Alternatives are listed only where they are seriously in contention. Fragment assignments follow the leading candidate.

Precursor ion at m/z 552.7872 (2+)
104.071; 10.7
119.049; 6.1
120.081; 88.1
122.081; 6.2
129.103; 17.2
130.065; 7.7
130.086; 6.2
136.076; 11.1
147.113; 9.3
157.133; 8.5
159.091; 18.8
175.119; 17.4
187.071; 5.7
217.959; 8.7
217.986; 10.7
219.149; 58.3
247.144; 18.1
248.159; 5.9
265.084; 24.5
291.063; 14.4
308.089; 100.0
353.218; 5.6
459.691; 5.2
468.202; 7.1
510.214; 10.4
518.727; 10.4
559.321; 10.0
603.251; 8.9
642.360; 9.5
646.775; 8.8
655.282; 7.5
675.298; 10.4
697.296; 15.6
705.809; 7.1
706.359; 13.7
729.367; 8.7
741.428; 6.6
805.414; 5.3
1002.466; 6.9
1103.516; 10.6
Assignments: 175.119 = y1, 559.321 = y4, 706.359 = y5, 805.414 = y6, 187.071 = b2, 642.360 = y5-CH4SO, 741.428 = y6-CH4SO
Leading candidate: EGLVM(+15.99)VE(+57.02)VR
Assignment confidence: tentative

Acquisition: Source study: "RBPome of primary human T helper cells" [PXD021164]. The sample was taken from Homo sapiens. UV crosslinking, oligo-dT capture, RNase A elution, acetone precipitation, urea denaturation, reduction/alkylation, Lys-C/trypsin digestion, C18 StageTip; EASY-nLC 1000, 50 cm C18 column, 100-min gradient, Q Exactive HF-X, DDA top 12 HCD, positive mode. Sample conditions: material: CD4+ T helper cells (TH0 culture); treatment: UV crosslinking; extract: oligo-dT RNA interactome capture eluate, RNase treated. Protease used: trypsin. Fragmentation was carried out by HCD.